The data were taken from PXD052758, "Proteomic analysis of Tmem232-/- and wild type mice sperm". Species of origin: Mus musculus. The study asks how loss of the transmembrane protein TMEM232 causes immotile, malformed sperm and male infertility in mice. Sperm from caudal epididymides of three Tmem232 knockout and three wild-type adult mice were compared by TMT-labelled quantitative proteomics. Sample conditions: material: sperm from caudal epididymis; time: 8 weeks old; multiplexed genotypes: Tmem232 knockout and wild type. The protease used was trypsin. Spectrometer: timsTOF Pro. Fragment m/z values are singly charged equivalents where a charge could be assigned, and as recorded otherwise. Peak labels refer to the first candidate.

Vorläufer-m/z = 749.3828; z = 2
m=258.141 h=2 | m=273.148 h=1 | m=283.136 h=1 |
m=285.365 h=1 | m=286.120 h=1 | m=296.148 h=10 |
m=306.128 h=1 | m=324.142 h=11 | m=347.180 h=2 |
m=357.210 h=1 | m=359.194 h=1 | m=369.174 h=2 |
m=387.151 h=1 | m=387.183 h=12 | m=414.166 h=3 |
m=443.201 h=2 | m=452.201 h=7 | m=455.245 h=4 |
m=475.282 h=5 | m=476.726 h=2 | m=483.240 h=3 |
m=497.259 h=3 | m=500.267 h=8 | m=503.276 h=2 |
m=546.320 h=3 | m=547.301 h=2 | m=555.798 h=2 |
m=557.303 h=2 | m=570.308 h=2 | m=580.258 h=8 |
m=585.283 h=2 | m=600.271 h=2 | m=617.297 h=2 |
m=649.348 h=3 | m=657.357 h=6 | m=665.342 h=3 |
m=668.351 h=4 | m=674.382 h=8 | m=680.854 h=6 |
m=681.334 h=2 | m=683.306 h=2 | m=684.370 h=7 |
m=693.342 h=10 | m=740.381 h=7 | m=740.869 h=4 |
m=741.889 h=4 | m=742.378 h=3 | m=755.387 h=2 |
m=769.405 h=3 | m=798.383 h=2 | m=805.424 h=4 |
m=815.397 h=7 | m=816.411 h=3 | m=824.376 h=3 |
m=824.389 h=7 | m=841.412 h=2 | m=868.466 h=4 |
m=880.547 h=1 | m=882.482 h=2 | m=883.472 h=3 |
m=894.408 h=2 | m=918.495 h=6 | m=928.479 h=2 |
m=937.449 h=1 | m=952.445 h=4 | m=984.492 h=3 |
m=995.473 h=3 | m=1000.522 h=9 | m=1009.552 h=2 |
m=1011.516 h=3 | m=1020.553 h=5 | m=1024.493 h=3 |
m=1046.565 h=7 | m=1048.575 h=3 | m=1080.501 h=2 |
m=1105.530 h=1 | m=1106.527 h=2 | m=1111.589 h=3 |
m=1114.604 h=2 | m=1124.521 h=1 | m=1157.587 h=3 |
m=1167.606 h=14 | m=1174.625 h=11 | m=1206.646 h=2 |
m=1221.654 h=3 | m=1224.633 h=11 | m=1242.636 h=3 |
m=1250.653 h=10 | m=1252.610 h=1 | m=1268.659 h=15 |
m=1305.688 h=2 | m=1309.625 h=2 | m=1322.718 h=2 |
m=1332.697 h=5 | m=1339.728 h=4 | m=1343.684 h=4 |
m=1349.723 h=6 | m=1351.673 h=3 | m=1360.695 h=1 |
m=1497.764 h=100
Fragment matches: {"475.282": "y4", "546.320": "y5 +A", "674.382": "y6 +Q", "805.424": "y7 +M", "918.495": "y8 +L", "1046.565": "y9 +Q", "1174.625": "y10 +Q", "1360.695": "y11 +W", "680.854": "y11++", "324.142": "b2 +HW", "452.201": "b3 +Q", "580.258": "b4 +Q", "693.342": "b5 +L", "824.389": "b6 +M", "952.445": "b7 +Q", "476.726": "b7++", "1124.521": "b9 +AT", "1252.610": "b10 +Q", "1351.673": "b11 +V", "357.210": "y3-NH3", "657.357": "y6-NH3", "1157.587": "y10-NH3", "1343.684": "y11-NH3", "1106.527": "b9-H2O", "296.148": "a2", "740.381": "precursor-H2O++", "740.869": "precursor-NH3++", "1497.764": "precursor", "443.201": "int WQQ"}
Ranking:
#1 HWQQLMQATQVK | 0.99
Modifications: none; Error: -3.2 ppm; Protein: Dynein axonemal heavy chain 17 (Dnah17, Q69Z23)